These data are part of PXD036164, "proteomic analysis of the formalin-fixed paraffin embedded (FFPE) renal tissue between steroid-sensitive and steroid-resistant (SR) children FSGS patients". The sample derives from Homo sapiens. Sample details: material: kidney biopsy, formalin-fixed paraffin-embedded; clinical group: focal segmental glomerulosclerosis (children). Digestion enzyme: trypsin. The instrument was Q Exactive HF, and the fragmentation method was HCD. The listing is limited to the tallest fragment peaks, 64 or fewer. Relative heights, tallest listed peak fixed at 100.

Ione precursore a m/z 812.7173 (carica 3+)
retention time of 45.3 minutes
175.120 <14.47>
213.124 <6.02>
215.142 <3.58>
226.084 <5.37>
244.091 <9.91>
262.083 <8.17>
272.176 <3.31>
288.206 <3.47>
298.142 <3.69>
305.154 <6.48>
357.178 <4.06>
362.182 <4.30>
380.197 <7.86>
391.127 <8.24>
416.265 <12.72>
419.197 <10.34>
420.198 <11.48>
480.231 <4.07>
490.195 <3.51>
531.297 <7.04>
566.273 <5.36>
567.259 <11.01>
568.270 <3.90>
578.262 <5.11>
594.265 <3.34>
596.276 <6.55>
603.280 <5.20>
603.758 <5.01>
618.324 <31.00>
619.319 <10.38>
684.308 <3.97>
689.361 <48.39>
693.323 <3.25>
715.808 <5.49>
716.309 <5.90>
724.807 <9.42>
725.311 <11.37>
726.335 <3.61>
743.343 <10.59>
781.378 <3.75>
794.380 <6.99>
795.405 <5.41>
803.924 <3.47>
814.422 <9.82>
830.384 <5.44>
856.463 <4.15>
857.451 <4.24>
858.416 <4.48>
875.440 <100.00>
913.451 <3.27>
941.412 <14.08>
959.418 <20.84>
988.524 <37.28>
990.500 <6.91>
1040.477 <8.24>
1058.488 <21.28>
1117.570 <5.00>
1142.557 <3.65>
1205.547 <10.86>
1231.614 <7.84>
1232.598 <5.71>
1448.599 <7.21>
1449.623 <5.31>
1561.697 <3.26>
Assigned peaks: y1 +R 175.120, y2 +I 288.206, y3 +Q 416.265, y4 +D 531.297, y5 +S 618.324, y6 +A 689.361, y7 +W 875.440, y8 +I 988.524, y9 +E 1117.570, y10 +N 1231.614, b3 +ELH 380.197, b5 +SE 596.276, b6 +F 743.343, b7 +S 830.384, b8 +E 959.418, b9 +V 1058.488, b12 +M(ox)NE 1448.599, b12^2+ 724.807, b13 +I 1561.697, y7-NH3 858.416, b3-H2O 362.182, b5-H2O 578.262, b8-H2O 941.412, b9-H2O 1040.477, b10-H2O^2+ 594.265, b12-H2O^2+ 715.808, a2 215.142, internal NEI 357.178, b12-H2O^2+ iso1 716.309, b12^2+ iso1 725.311
Best candidate: ELHSEFSEVM(ox)NEIWASDQIR, secure
Mods: oxidation on M10 | Elemental formula: C105H158N28O37S | Bonds covered: 16 of 19 | Species: Homo sapiens